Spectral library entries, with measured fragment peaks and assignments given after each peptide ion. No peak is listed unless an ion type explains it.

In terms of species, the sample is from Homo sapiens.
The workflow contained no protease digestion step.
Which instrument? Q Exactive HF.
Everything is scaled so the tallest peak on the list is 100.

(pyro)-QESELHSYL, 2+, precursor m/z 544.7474
x=794.333, i=11, ann=b7
x=776.316, i=18, ann=b7-H2O
x=766.331, i=3, ann=a7
x=707.293, i=11, ann=b6
x=679.300, i=6, ann=a6
x=632.335, i=4, ann=y5
x=519.254, i=4, ann=y4
x=501.242, i=4, ann=y4-H2O
x=467.222, i=7, ann=SELH internal
x=457.156, i=3, ann=b4
x=439.144, i=7, ann=b4-H2O
x=338.180, i=6, ann=LHS internal
x=328.111, i=3, ann=b3
x=320.172, i=4, ann=LHS-H2O internal
x=310.104, i=4, ann=b3-H2O
x=251.150, i=15, ann=LH internal
x=241.081, i=16, ann=b2
x=225.098, i=16, ann=HS internal
x=223.072, i=4, ann=b2-H2O
x=217.082, i=18, ann=ES internal
x=213.087, i=10, ann=a2
x=199.071, i=13, ann=ES-H2O internal
x=189.087, i=4, ann=ES-CO internal
x=136.075, i=37, ann=immonium Y
x=132.102, i=52, ann=y1
x=110.071, i=49, ann=immonium H
x=102.055, i=19, ann=immonium E
x=86.097, i=100, ann=immonium L/I
x=84.045, i=32, ann=a1
Chance of being right: 99%

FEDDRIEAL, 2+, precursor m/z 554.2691
x=976.445, i=3, ann=b8
x=960.457, i=11, ann=y8
x=942.443, i=3, ann=y8-H2O
x=905.391, i=6, ann=b7
x=877.396, i=3, ann=a7
x=831.416, i=20, ann=y7
x=776.354, i=14, ann=b6
x=758.340, i=9, ann=b6-H2O
x=748.362, i=4, ann=a6
x=716.397, i=9, ann=y6
x=663.267, i=3, ann=b5
x=601.369, i=4, ann=y5
x=514.257, i=2, ann=DRIE internal
x=387.162, i=2, ann=DDR internal
x=379.675, i=2, ann=b6-H2O^2
x=277.117, i=6, ann=b2
x=249.122, i=24, ann=a2
x=203.138, i=6, ann=y2
x=201.086, i=2, ann=EA internal
x=173.091, i=2, ann=EA-CO internal
x=132.101, i=30, ann=y1
x=120.080, i=100, ann=immonium F
x=112.087, i=2, ann=immonium R-NH3
x=102.055, i=9, ann=immonium E
x=86.097, i=83, ann=immonium L/I
x=84.044, i=5, ann=immonium E-H2O
Chance of being right: 99%

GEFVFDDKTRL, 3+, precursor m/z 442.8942
x=894.455, i=18, ann=y7
x=747.396, i=13, ann=y6
x=632.371, i=10, ann=y5
x=517.343, i=12, ann=y4
x=497.272, i=7, ann=y8^2
x=447.738, i=18, ann=y7^2
x=389.246, i=4, ann=y3
x=316.689, i=6, ann=y5^2
x=187.071, i=13, ann=b2
x=159.076, i=40, ann=a2
x=132.102, i=16, ann=y1
x=120.081, i=100, ann=immonium F
x=102.055, i=22, ann=immonium E
Chance of being right: 99%

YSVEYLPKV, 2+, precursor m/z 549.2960
x=479.212, i=4, ann=b4
x=343.233, i=50, ann=y3
x=332.160, i=5, ann=b3-H2O
x=316.150, i=5, ann=SVE internal
x=251.102, i=12, ann=b2
x=246.181, i=9, ann=y2
x=233.091, i=6, ann=b2-H2O
x=223.107, i=21, ann=a2
x=136.076, i=100, ann=immonium Y
x=118.086, i=4, ann=y1
x=102.055, i=7, ann=immonium E
x=100.076, i=8, ann=y1-H2O
x=86.097, i=68, ann=immonium L/I
x=84.081, i=10, ann=immonium K-NH3
x=84.045, i=5, ann=immonium E-H2O
Chance of being right: 99%

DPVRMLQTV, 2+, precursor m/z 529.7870
x=840.436, i=14, ann=b7
x=729.405, i=4, ann=y6-H2O
x=725.408, i=11, ann=PVRMLQ internal
x=712.380, i=15, ann=b6
x=684.381, i=7, ann=a6
x=599.293, i=9, ann=b5
x=597.351, i=8, ann=PVRML internal
x=468.254, i=6, ann=b4
x=353.230, i=4, ann=PVR internal
x=329.184, i=3, ann=y3-H2O
x=312.156, i=4, ann=b3
x=219.133, i=36, ann=y2
x=213.087, i=9, ann=b2
x=201.123, i=18, ann=y2-H2O
x=185.092, i=10, ann=a2
x=118.086, i=33, ann=y1
x=112.087, i=4, ann=immonium R-NH3
x=104.053, i=4, ann=immonium M
x=101.071, i=21, ann=immonium Q
x=88.040, i=4, ann=a1
x=86.097, i=100, ann=immonium L/I
x=84.045, i=19, ann=immonium Q-NH3
x=74.061, i=42, ann=immonium T
Chance of being right: 99%

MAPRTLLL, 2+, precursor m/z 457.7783
x=783.511, i=12, ann=y7
x=712.471, i=53, ann=y6
x=695.450, i=1, ann=y6-NH3
x=670.367, i=14, ann=b6
x=642.376, i=12, ann=a6
x=615.417, i=2, ann=y5
x=581.376, i=13, ann=PRTLL internal
x=557.286, i=4, ann=b5
x=468.292, i=14, ann=PRTL internal
x=392.256, i=2, ann=y7^2
x=355.208, i=3, ann=PRT internal
x=279.145, i=1, ann=b5^2
x=254.161, i=4, ann=PR internal
x=245.186, i=7, ann=y2
x=203.084, i=16, ann=b2
x=175.090, i=56, ann=a2
x=132.102, i=31, ann=y1
x=104.053, i=59, ann=immonium M
x=86.097, i=100, ann=immonium L/I
x=74.061, i=2, ann=immonium T
x=70.066, i=12, ann=immonium P
Chance of being right: 98%